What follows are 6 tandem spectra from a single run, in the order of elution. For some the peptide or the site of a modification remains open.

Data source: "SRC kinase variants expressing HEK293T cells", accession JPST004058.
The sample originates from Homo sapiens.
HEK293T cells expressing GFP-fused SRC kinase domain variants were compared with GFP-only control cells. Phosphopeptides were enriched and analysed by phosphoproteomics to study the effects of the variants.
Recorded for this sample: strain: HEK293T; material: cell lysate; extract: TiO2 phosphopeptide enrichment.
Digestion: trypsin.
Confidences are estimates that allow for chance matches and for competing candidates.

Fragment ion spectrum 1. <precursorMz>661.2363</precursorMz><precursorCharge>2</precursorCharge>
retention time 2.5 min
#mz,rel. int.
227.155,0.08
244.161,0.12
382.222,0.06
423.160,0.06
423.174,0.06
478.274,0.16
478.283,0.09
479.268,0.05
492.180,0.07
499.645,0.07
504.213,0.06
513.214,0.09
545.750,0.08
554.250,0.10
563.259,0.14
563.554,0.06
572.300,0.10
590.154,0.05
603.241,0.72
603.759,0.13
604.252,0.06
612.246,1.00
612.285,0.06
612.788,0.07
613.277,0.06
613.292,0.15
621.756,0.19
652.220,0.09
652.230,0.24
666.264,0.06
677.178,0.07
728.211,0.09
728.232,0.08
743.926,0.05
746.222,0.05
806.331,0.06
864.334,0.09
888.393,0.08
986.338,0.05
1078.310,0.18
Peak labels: y2 (244.161); y4 (478.274); y8 (986.338); b4 (423.160); b5 (590.154); b6 (677.178); b9 (1078.310); y9-H3PO4²⁺ (513.214); b5-H3PO4 (492.180); b7-H3PO4 (746.222); p-H3PO4²⁺ (612.246); p-H2O²⁺ (652.230)
Best candidate: [-17.0265]-QSHSS[+79.9663]SS[+79.9663]PHPK (0.75); [-17.0265]-QSHSS[+79.9663]S[+79.9663]SPHPK (0.10); [-17.0265]-QSHS[+79.9663]SSS[+79.9663]PHPK (0.05); [-17.0265]-QSHSSS[+79.9663]S[+79.9663]PHPK (0.05)

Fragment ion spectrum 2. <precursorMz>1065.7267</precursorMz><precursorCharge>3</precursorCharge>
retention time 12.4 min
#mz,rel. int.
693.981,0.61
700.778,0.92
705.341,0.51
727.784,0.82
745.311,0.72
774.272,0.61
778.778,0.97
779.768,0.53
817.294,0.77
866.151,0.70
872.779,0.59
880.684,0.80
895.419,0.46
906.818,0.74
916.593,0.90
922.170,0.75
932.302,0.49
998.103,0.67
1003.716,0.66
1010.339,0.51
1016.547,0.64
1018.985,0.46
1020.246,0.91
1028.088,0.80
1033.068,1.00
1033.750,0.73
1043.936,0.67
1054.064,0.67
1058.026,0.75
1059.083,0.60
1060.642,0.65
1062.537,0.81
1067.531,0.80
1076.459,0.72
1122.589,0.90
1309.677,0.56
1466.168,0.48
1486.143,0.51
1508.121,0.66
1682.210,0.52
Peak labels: none made
Best candidate: no reliable match

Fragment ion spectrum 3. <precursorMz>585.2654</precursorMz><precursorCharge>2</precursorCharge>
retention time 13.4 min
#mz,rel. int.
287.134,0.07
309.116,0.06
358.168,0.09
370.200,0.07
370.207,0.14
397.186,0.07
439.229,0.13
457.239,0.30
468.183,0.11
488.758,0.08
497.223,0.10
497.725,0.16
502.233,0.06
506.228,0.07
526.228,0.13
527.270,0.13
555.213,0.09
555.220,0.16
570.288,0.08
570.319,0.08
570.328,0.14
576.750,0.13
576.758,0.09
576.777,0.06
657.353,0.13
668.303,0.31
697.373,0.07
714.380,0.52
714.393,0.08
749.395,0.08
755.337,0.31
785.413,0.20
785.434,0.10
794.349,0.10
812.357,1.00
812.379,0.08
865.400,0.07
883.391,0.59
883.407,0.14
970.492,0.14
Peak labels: y4 (468.183); y5 (555.220); y6 (668.303); y7 (755.337); y8 (812.357); y9 (883.391); y10²⁺ (506.228); b3 (287.134); b4 (358.168); b6 (502.233); y4-H3PO4 (370.207); y5-H3PO4 (457.239); y6-H3PO4 (570.328); y7-H3PO4 (657.353); y8-H3PO4 (714.380); y8-H2O (794.349); y9-H3PO4 (785.413); y10-H2O²⁺ (497.223); y10-NH3²⁺ (497.725); y11-H3PO4 (970.492); y11-NH3²⁺ (526.228); b5-H2O (397.186); p-NH3²⁺ (576.750)
Best candidate: TGQAGSLSGS[+79.9663]PK (0.90)

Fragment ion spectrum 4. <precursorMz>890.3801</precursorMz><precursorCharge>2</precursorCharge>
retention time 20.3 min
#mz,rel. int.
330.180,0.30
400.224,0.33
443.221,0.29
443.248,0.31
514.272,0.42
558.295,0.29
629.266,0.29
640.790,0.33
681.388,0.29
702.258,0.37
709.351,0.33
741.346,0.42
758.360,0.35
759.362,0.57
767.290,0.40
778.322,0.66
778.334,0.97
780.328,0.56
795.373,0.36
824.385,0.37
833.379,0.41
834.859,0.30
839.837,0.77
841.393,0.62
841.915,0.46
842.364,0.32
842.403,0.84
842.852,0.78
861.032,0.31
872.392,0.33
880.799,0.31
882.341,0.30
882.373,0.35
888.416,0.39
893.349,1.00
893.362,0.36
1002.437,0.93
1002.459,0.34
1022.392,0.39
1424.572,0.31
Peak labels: y4 (400.224); y7 (778.322); y8 (893.349); y9 (1022.392); y13 (1424.572); b4 (443.221); b7 (758.360); b9 (1002.437); y8-H3PO4 (795.373); b7-NH3 (741.346); p-H3PO4²⁺ (841.393)
Best candidate: LNQSDSIEDPNS[+79.9663]PAGR (0.90)

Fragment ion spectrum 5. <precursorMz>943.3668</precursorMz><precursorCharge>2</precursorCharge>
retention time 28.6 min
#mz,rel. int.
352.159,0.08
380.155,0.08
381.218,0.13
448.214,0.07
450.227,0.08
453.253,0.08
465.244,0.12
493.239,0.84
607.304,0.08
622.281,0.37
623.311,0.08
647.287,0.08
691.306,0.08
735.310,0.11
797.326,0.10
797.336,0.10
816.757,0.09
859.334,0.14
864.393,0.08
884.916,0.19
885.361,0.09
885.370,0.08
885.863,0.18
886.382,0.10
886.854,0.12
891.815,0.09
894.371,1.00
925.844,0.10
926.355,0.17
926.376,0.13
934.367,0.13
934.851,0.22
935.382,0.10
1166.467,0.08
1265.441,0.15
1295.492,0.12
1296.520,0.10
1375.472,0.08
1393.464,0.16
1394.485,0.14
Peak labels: none made
Best candidate: unknown

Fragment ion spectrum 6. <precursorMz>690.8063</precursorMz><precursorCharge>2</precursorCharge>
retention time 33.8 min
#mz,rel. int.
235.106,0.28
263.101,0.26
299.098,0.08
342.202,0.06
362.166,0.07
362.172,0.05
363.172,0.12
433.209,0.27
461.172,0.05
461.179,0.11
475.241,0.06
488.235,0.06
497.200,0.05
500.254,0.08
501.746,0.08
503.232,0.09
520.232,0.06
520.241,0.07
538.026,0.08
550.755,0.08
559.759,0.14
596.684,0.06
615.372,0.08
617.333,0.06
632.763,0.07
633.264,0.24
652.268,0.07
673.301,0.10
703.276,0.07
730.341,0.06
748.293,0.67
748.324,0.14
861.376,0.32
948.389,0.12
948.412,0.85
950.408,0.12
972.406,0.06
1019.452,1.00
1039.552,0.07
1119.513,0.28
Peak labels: y3 (461.179); y5 (633.264); y6 (748.293); y7 (861.376); y8 (948.412); y9 (1019.452); y10²⁺ (559.759); b2 (263.101); b3 (362.172); b4 (433.209); b5 (520.241); y10-H2O²⁺ (550.755); b7-H2O (730.341); a2 (235.106)
Best candidate: DFVASIDATY[+79.9663]AK (0.99)